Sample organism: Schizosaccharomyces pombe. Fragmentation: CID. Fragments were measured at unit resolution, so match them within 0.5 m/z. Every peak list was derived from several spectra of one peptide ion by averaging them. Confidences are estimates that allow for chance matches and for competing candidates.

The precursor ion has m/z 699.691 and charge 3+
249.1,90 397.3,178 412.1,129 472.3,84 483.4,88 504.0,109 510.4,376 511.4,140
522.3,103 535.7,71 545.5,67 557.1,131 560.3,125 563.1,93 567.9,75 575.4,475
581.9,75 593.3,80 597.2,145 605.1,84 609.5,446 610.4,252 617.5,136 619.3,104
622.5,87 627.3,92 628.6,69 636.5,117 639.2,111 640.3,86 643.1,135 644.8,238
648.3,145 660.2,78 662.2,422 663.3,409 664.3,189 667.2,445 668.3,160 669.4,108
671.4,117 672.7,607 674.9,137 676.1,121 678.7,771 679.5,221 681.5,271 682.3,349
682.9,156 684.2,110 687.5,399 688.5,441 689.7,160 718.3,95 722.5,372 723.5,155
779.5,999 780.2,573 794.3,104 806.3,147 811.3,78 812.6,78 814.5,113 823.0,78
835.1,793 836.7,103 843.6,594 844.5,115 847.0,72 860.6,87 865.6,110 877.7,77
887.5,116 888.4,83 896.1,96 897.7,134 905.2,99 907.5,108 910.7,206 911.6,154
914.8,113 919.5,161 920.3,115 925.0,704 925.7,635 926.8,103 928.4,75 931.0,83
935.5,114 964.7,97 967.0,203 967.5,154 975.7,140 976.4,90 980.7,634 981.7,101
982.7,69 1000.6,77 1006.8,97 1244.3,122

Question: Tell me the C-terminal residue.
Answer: That is lysine (K).

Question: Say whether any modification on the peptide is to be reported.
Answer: Yes, the peptide has oxidation on M1.

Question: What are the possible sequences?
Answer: M[+15.9949]TYQYSDLDELIVLHIK
Reliability: very high, 99%

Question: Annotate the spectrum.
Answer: b(2) at 249.1; y(3) at 397.3; b(3) at 412.1; y(4) at 510.4; y(4) isotope at 511.4; b(4)-18 at 522.3; y(10)^2+ at 597.2; y(5) at 609.5; b(11)^2+ at 688.5; y(6) at 722.5; y(6) isotope at 723.5; y(13)^2+ at 779.5; b(13)^2+ at 794.3; y(14)^2+ at 843.6; b(7) at 905.2; b(15)^2+ at 919.5; y(15)^2+ at 925.0; y(8) at 964.7; y(16)^2+ at 975.7; b(16)^2+ at 976.4

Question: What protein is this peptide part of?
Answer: Transcription elongation factor spt6 (spt6, Q09915), residues 1242 to 1258.

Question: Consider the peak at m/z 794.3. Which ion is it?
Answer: The peak at m/z 794.3 comes from b(13)^2+, that is, the first 13 residues (MTYQYSDLDELIV), charge 2+.

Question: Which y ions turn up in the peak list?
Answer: y3, y4, y5, y6, y8, y10, y13, y14, y15 and y16.